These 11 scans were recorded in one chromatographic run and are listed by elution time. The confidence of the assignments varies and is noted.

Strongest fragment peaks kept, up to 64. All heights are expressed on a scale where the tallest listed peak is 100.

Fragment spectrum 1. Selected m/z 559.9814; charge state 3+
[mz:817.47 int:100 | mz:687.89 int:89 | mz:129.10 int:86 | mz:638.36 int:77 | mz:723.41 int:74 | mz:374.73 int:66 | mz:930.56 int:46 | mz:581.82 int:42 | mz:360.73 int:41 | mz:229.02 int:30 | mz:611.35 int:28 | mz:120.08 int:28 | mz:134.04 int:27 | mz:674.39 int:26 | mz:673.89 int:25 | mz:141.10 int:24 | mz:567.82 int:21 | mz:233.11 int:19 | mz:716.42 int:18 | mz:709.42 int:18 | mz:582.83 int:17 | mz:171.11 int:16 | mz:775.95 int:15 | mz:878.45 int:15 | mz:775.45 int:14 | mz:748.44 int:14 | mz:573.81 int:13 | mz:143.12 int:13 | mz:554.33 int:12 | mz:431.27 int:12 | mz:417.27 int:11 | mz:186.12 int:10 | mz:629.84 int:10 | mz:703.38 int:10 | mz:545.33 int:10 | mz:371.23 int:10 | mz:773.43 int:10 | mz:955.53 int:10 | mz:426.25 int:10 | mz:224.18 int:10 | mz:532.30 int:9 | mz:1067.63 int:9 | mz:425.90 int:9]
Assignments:
y1+ +D	134.04
y2+ +V	233.11
b3+ +KIE	371.23
b11++	581.82
b12++ +L	638.36
b13++ +V	687.89
b14++ +A	723.41
b2-H2O+	224.18
b12-NH3++	629.84
Peptide: KIEGDHGARVVLVAVD
Match confidence: high, 90%
Lower-ranked matches: none

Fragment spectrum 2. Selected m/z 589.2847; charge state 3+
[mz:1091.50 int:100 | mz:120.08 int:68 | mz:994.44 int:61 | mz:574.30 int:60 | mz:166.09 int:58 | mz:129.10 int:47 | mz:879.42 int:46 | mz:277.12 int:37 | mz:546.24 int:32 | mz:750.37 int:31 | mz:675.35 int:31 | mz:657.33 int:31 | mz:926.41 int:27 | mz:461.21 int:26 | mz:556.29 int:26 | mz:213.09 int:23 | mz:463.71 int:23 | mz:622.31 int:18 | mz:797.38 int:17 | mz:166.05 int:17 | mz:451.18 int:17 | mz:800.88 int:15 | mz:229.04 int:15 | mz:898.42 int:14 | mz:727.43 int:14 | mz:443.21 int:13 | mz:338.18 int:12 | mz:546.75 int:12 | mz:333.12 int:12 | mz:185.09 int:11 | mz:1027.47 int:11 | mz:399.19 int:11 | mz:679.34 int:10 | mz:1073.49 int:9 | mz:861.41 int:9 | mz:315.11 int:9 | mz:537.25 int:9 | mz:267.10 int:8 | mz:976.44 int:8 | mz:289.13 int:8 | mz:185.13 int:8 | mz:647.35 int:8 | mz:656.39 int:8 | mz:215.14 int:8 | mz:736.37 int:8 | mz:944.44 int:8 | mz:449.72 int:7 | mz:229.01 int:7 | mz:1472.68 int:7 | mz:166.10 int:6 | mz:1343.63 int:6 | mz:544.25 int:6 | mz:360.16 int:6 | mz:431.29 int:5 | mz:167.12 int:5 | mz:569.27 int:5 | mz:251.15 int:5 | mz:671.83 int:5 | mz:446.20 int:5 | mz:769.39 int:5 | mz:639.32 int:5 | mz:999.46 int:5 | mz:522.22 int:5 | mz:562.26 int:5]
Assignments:
y1+ +F	166.09
y5+	679.34
y6+ +A	750.37
y7+ +E	879.42
y8+ +D	994.44
y9+ +P	1091.50
b2+ +KC[+57.0215]	289.13
b3+ +A	360.16
b4+ +T	461.21
b5+ +I	574.30
b6+ +T	675.35
b6++	338.18
b10++	544.25
b11++ +R	622.31
b13++ +VE	736.37
b14++ +E	800.88
y2-H2O+	277.12
y7-H2O+	861.41
y8-H2O+	976.44
y9-H2O+	1073.49
y9-H2O++	537.25
b4-H2O+	443.21
b5-H2O+	556.29
b6-H2O+	657.33
a6+	647.35
internal PD-CO	185.09
internal PD	213.09
internal TI	215.14
internal C[+57.0215]AT-H2O	315.11
internal C[+57.0215]AT	333.12
internal C[+57.0215]ATI	446.20
internal PDEAR	569.27
F immonium	120.08
Peptide: KC[+57.0215]ATITPDEARVEEF
Match confidence: very high, 99%
Lower-ranked matches: none
Probable second peptide in the scan: KEITALAPSTM[+15.9949] (2+), giving y1+ 166.05, y2+ 267.10, y4+ 451.18, y5+ 522.22, b6+ 656.39, b7+ 727.43

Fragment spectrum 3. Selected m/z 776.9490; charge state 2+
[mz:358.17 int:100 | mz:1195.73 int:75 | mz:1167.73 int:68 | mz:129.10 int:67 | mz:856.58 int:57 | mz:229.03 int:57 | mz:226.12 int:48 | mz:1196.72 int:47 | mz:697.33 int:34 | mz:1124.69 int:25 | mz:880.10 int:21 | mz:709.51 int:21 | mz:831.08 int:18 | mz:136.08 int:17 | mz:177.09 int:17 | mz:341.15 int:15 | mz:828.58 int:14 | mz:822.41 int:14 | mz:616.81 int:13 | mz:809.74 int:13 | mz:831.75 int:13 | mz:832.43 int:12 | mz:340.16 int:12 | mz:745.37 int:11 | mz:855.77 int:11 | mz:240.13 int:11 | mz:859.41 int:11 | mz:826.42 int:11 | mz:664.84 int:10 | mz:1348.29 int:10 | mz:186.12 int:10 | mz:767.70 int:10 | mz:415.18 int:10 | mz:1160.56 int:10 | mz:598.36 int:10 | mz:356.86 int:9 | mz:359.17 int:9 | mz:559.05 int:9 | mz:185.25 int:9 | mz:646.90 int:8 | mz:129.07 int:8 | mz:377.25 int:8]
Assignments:
y3+ +PQN	358.17
y7+	697.33
b6+	709.51
b7+ +F	856.58
b10+ +PGN	1124.69
b11+ +A	1195.73
b11++	598.36
b12++ +P	646.90
y3-H2O+	340.16
y3-NH3+	341.15
a7+	828.58
a11+	1167.73
Peptide: KIVRVLFPGNAPQN
Match confidence: high, 90%
Lower-ranked matches: none

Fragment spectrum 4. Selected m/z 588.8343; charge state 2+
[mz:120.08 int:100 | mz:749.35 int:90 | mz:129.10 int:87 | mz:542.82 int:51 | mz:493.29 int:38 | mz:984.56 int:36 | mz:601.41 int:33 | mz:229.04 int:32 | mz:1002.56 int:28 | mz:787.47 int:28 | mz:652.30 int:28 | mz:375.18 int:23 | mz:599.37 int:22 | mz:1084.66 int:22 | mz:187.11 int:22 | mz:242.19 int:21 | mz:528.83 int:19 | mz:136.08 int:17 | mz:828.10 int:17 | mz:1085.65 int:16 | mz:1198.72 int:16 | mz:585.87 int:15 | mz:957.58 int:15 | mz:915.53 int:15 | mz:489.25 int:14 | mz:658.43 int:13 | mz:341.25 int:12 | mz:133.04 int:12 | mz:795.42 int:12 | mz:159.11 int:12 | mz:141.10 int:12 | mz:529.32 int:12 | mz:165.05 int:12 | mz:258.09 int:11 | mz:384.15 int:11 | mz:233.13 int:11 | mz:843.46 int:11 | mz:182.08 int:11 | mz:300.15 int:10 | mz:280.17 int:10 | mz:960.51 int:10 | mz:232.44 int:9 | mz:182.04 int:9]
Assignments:
b2+ +KL	242.19
b3+ +V	341.25
b5+ +FL	601.41
b6+ +G	658.43
b7+ +E	787.47
b8+ +Q	915.53
b9+ +S	1002.56
b9-H2O+	984.56
internal LGE	300.15
F immonium	120.08
Peptide: KLVFLGEQSVG
Match confidence: very high, 99%
Lower-ranked matches: none

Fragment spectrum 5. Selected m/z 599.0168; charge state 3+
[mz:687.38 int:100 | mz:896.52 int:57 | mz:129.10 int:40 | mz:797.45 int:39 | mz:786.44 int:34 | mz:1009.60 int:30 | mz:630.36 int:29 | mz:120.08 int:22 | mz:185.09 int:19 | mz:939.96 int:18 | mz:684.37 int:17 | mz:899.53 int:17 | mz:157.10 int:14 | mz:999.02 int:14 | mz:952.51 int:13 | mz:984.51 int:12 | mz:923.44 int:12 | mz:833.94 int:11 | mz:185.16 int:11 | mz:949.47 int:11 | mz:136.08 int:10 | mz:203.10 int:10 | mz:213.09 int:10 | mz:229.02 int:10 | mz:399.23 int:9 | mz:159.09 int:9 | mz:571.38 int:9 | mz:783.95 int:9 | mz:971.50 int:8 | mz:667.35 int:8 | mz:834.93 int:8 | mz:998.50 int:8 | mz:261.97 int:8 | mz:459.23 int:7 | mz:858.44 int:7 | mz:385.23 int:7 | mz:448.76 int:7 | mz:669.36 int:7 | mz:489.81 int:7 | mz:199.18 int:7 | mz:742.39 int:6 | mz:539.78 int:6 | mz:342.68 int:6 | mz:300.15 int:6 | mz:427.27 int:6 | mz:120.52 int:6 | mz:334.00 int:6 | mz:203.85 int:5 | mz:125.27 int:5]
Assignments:
y6+	630.36
y7+ +G	687.38
y8+ +V	786.44
y9+ +L	899.53
b4+	427.27
b6+ +QE	684.37
b6++	342.68
b7+ +I	797.45
b7++	399.23
b8+ +V	896.52
b8++	448.76
b9+ +L	1009.60
b15++	783.95
y7-H2O+	669.36
b6-NH3+	667.35
internal VG-CO	129.10
internal VG	157.10
Peptide: KGQIQEIVLVGGSTRIP
Match confidence: very high, 99%
Lower-ranked matches: none

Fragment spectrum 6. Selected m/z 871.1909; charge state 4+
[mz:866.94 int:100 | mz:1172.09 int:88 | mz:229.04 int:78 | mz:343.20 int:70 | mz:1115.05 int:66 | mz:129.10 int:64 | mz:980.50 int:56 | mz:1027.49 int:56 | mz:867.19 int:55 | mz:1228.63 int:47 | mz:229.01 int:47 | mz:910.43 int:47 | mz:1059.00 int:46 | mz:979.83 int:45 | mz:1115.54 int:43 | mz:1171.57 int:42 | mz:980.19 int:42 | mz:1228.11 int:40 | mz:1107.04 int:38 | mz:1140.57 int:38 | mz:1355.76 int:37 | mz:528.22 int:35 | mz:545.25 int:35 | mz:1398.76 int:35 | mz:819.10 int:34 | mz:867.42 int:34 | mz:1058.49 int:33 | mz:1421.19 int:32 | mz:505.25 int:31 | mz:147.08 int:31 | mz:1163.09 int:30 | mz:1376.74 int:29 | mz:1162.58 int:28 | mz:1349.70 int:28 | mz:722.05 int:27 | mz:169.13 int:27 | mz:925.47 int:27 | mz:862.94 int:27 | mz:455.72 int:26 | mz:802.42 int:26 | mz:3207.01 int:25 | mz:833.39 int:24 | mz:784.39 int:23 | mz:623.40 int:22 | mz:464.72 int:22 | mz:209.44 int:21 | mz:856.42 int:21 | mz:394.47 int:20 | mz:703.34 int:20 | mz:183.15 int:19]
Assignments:
y19++	1058.49
y20++ +L	1115.05
y21++ +L	1171.57
y22+++ +I	819.10
y25++ +GSV	1349.70
y28+++ +PAA	979.83
b5+	545.25
b8+ +PAA	784.39
b10++ +GS	464.72
b11+ +V	1027.49
b12+ +I	1140.57
y21-H2O++	1162.58
y21-NH3++	1163.09
b5-NH3+	528.22
b10-H2O+	910.43
b11-H2O++	505.25
parent-NH3++++	866.94
parent-NH3++++ isotope	867.19
y19++ isotope	1059.00
Peptide: KAC[+57.0215]ANPAAGSVILLENLRFHVEEEGKGKDASGN
Match confidence: low, 60%
Lower-ranked matches: anything else - low, 40%

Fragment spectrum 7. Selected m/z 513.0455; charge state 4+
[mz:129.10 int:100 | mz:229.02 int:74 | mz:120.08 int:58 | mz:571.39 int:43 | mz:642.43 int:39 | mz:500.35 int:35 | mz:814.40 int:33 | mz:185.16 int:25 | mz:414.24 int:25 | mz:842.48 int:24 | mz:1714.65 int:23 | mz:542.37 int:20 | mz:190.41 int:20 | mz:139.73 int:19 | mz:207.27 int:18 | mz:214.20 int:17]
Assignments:
y4+	500.35
y5+ +A	571.39
y6+ +A	642.43
b4+	414.24
Peptide: KADVIKAAHLC[+57.0215]AEAALRLV
Match confidence: low, 60%
Lower-ranked matches: anything else - low, 40%

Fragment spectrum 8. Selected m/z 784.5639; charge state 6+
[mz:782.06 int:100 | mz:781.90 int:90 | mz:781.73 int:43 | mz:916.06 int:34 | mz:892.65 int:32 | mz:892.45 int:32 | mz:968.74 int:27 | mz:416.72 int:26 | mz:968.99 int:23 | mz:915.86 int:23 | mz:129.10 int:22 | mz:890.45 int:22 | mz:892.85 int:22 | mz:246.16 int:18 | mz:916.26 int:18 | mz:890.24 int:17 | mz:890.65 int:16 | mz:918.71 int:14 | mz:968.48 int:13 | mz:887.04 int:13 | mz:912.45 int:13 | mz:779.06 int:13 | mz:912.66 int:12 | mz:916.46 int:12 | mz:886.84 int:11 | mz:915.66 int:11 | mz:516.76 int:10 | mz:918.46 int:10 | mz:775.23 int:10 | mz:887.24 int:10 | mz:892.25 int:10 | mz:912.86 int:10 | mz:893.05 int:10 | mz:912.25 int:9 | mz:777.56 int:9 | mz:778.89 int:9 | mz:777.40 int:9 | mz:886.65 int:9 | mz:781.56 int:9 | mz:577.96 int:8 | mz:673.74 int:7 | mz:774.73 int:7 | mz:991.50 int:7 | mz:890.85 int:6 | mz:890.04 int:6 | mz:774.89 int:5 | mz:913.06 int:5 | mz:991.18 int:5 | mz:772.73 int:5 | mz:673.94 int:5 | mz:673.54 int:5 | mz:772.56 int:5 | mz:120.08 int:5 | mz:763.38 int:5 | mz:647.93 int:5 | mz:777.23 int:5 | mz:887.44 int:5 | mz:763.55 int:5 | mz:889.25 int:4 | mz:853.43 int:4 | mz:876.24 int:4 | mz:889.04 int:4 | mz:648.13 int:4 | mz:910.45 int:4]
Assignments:
y2+ +AR	246.16
y7++	416.72
y9++ +AE	516.76
y15+++	577.96
b2-H2O++	120.08
parent-H2O^6	781.56
parent-NH3^6	781.73
parent-NH3^6 isotope	781.90
parent-NH3^6 2nd isotope	782.06
Peptide: KQALQGEREGLEETLRNLQARYEEEVLSREDAEGRLMEAR
Match confidence: low, 60%
Lower-ranked matches: anything else - low, 40%

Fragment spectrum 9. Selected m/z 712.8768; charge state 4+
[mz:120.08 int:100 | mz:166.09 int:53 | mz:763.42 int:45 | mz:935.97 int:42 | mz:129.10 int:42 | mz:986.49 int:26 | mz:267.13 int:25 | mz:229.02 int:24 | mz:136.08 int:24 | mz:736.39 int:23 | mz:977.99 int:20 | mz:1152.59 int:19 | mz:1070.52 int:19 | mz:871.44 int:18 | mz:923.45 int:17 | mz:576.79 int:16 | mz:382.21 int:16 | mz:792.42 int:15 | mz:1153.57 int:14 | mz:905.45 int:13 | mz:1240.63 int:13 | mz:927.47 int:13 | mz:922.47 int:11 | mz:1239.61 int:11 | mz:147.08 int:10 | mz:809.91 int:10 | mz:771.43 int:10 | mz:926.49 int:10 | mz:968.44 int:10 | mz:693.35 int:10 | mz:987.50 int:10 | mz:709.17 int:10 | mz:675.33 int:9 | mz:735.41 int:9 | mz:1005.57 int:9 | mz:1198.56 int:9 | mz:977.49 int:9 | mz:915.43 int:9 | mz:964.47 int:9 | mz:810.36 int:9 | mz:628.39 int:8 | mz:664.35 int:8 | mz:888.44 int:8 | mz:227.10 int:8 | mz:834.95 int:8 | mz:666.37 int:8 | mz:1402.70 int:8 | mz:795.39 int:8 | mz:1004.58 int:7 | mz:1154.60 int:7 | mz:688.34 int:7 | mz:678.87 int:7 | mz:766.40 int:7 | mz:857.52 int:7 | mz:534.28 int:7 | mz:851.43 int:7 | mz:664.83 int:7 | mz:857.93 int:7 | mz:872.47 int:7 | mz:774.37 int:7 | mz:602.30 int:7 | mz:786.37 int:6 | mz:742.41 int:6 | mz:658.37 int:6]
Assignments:
y6+	666.37
y7+ +P	763.42
y7++	382.21
y8+ +Y	926.49
y10+ +PE	1152.59
y10++	576.79
y11+ +S	1239.61
y12+ +Y	1402.70
y20++	1153.57
b8+	857.52
b9+ +F	1004.58
y17-H2O++	987.50
b12-H2O++	658.37
F immonium	120.08
Y immonium	136.08
Peptide: KSTLINSLFLTDLYSPEYPGPSHRI
Match confidence: high, 90%
Lower-ranked matches: none
Probable second peptide in the scan: KKDFSSVFQFLREEETF (3+), giving y1+ 166.09, y2+ 267.13, b6+ 693.35, b7+ 792.42, y6+ 810.36, y7+ 923.45, y8+ 1070.52

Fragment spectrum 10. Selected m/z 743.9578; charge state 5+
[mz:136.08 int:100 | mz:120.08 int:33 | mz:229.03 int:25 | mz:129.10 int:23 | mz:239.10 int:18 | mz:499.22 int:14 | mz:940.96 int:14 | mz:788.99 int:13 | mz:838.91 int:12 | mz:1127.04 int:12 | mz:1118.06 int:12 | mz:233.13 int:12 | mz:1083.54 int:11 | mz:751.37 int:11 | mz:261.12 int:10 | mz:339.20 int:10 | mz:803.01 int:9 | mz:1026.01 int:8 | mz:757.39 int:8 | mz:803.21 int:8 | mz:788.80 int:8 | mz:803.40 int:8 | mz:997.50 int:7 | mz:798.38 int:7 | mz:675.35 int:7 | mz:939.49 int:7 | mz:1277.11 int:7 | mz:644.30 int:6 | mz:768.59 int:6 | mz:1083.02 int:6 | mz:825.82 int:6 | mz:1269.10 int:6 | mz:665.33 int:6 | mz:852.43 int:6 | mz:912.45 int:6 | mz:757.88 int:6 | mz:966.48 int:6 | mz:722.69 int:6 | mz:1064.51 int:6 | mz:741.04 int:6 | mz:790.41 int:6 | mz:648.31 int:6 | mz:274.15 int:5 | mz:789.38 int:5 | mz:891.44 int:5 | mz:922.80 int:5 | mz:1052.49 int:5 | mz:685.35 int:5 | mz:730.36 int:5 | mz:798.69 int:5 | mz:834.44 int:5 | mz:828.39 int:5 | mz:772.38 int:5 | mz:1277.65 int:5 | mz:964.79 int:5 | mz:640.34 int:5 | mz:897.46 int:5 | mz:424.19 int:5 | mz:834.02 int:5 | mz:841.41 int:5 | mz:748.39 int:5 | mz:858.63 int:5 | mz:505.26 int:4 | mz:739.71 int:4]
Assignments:
y2+ +YG	239.10
y4+ +PY	499.22
b5+	644.30
b13++	757.39
b13+++	505.26
b14++ +Y	838.91
b15++ +F	912.45
b16++ +G	940.96
b17++ +L	997.50
b17+++	665.33
b18++ +G	1026.01
b19++ +N	1083.02
b20+++ +S	751.37
b23++ +PGF	1277.11
b13-H2O++	748.39
internal YP-CO	233.13
internal YP	261.12
internal PLQ	339.20
internal YYP	424.19
internal PGFPLQ	640.34
F immonium	120.08
Y immonium	136.08
Peptide: KRDEDKDKVGNVEYFGLGNSPGFPLQYYPYYG
Match confidence: high, 90%
Lower-ranked matches: none

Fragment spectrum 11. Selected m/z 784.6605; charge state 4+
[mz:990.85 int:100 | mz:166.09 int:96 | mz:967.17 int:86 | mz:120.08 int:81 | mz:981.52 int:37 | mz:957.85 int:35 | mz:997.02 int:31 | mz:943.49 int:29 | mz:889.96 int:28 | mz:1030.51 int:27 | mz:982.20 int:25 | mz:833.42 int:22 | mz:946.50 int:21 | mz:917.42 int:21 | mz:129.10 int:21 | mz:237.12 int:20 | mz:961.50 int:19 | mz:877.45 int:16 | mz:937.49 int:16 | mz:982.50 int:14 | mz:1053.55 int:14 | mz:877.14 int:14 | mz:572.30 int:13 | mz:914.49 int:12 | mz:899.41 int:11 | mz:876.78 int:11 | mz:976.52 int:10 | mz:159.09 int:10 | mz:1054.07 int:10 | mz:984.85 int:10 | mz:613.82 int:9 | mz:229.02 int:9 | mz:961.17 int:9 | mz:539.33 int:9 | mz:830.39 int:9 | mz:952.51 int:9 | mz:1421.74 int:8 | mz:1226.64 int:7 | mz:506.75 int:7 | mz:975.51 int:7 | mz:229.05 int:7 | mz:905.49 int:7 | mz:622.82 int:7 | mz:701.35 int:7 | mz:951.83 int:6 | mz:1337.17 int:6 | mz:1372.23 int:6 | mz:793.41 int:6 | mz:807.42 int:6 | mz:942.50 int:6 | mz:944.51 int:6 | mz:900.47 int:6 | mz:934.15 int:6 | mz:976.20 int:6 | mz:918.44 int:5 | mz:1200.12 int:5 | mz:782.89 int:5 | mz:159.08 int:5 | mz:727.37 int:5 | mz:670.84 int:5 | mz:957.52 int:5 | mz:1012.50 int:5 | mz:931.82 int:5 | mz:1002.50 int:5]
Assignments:
y1+ +F	166.09
y2+ +A	237.12
y14++	782.89
y15++ +T	833.42
y16++ +L	889.96
y17++ +L	946.50
y18++ +T	997.02
y19++ +L	1053.55
b6+	572.30
b7+ +E	701.35
b8+ +E	830.39
b9+ +S	917.42
b10+ +I	1030.51
b12++ +LT	622.82
b24+++	876.78
b25+++ +I	914.49
b26+++ +S	943.49
b27+++ +A	967.17
b28+++ +A	990.85
y17-H2O++	937.49
b9-H2O+	899.41
b10-H2O+	1012.50
b10-H2O++	506.75
b12-H2O+	1226.64
b12-H2O++	613.82
b13-NH3++	670.84
b18-H2O++	942.50
internal GT	159.08
F immonium	120.08
Peptide: KGLGTDEESILTLLTSRSNAQRQEISAAF
Match confidence: very high, 99%
Lower-ranked matches: none

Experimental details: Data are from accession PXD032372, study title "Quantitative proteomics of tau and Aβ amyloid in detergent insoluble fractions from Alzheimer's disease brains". Biological source: Homo sapiens. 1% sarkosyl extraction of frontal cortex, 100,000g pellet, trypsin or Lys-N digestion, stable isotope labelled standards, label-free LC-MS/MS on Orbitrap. Experimental condition: material: frontal cortex; clinical group: Alzheimer's disease. The protease used was Lys-N. Data were collected with HCD fragmentation on Orbitrap Eclipse.